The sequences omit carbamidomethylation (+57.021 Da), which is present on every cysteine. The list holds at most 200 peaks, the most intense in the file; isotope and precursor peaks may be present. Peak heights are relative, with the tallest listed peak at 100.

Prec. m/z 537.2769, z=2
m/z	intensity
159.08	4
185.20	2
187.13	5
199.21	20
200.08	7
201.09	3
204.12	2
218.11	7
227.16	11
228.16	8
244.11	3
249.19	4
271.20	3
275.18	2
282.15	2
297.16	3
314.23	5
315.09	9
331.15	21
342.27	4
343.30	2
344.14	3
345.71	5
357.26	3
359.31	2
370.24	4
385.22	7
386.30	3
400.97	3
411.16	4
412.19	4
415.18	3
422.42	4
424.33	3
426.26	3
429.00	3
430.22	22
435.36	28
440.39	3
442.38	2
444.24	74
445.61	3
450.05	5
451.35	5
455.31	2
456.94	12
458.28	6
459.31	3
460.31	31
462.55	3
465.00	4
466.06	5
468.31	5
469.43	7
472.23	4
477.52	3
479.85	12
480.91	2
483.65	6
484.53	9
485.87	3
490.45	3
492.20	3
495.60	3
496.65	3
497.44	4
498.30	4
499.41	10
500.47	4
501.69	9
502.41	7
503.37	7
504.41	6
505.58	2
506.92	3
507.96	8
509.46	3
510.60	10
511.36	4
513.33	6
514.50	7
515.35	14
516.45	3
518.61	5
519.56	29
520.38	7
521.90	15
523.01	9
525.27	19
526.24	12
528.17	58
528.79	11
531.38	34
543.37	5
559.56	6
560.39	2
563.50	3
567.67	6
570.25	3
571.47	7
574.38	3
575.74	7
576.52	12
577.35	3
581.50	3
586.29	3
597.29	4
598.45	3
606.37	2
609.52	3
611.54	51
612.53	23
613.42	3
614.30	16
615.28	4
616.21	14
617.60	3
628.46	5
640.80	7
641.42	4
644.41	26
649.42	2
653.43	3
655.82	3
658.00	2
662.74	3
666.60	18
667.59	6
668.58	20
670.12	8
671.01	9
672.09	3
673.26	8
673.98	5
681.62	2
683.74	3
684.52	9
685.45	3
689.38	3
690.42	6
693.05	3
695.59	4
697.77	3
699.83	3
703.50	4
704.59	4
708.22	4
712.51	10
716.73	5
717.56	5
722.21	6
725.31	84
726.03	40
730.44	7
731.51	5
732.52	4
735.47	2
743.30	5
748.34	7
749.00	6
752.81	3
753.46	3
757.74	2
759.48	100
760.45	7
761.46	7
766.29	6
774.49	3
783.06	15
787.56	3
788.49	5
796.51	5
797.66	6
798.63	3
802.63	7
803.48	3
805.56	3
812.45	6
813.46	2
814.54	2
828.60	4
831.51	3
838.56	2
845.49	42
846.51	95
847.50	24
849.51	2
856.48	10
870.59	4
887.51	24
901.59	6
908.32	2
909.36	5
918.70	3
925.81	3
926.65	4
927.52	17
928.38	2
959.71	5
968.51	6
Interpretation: DAQDIAELAK - confident
Mass error: -0.8 ppm
Share of listed intensity explained: 34%
Bonds covered: 9 of 9
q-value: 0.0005
Protein: Uncharacterized hydrolase SAV2581 (SAV2581, Q99R57)
Measured neutral mass: 1072.539 Da
Annotation: 331.15 y3 | 460.31 y4 | 531.38 y5 | 644.41 y6 | 759.48 y7 | 887.51 y8 | 444.24 y8++ | 479.85 y9++ | 187.13 b2 | 315.09 b3 | 430.22 b4 | 543.37 b5 | 614.30 b6 | 743.30 b7 | 856.48 b8 | 927.52 b9 | 297.16 b3-H2O | 412.19 b4-H2O | 525.27 b5-H2O | 597.29 b6-NH3 | 725.31 b7-H2O | 159.08 a2 | 528.17 precursor-H2O++ | 615.28 b6 M+1 | 760.45 y7 M+1 | 928.38 b9 M+1

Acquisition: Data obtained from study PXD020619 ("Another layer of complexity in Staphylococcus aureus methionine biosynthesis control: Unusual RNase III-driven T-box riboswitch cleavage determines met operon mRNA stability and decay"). The specimen is from Staphylococcus aureus subsp. aureus str. Newman. Cleaved with trypsin. These are CID spectra. Fragment tolerance: 0.5 m/z.